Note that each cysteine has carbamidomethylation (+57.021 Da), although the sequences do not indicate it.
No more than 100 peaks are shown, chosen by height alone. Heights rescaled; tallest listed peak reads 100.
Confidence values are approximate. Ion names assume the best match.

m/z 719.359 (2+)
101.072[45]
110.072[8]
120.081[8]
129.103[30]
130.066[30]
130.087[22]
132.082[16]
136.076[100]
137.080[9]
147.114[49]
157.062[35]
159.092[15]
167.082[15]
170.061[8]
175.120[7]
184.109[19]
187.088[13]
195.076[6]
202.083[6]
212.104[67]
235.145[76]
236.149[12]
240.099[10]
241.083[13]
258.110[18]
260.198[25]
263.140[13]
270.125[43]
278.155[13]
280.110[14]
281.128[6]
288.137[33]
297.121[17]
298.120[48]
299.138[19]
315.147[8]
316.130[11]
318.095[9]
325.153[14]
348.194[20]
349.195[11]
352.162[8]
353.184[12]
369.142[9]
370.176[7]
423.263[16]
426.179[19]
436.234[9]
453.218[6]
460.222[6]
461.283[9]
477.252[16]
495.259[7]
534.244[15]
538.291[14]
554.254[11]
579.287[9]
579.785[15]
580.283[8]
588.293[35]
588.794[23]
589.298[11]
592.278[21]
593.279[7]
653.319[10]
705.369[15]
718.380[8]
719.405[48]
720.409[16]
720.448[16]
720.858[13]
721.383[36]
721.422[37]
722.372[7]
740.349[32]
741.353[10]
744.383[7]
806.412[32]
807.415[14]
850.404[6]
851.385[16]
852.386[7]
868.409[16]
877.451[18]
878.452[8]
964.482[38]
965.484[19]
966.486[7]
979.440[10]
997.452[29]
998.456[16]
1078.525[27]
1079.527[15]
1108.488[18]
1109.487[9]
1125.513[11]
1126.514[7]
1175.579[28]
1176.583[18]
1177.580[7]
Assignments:
m/z 147.114: y1 +K
m/z 278.155: y2 +M
m/z 477.252: y4 +QA
m/z 592.278: y5 +D
m/z 705.369: y6 +I
m/z 353.184: y6++
m/z 806.412: y7 +T
m/z 877.451: y8 +A
m/z 964.482: y9 +S
m/z 1078.525: y10 +N
m/z 1175.579: y11 +P
m/z 588.293: y11++
m/z 263.140: b2 +YV
m/z 129.103: y1-H2O
m/z 130.087: y1-NH3
m/z 460.222: y4-NH3
m/z 579.287: y11-H2O++
m/z 579.785: y11-NH3++
m/z 235.145: a2
m/z 281.128: PNS-H2O internal
m/z 299.138: PNS internal
m/z 370.176: PNSA internal
m/z 101.072: Q immonium
m/z 136.076: Y immonium
m/z 137.080: Y immonium iso1
m/z 236.149: a2 iso1
m/z 580.283: y11-NH3++ iso1
m/z 588.794: y11++ iso1
m/z 589.298: y11++ iso2
m/z 593.279: y5 iso1
m/z 807.415: y7 iso1
m/z 878.452: y8 iso1
m/z 965.484: y9 iso1
m/z 966.486: y9 iso2
m/z 1079.527: y10 iso1
m/z 1176.583: y11 iso1
m/z 1177.580: y11 iso2
Assignment: YVPNSATIDQAMK
Match confidence: very high, 99%
Protein: Type 2C protein phosphatase (PTC5, Q5A388) | Protein positions: 246-258 | Taxon: Candida albicans | Measured neutral mass: 1436.703 Da

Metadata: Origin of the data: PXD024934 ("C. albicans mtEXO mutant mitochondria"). The sample analysed here came from Candida albicans. Protein digestion was performed with trypsin. Instrument: LTQ Orbitrap Elite, HCD.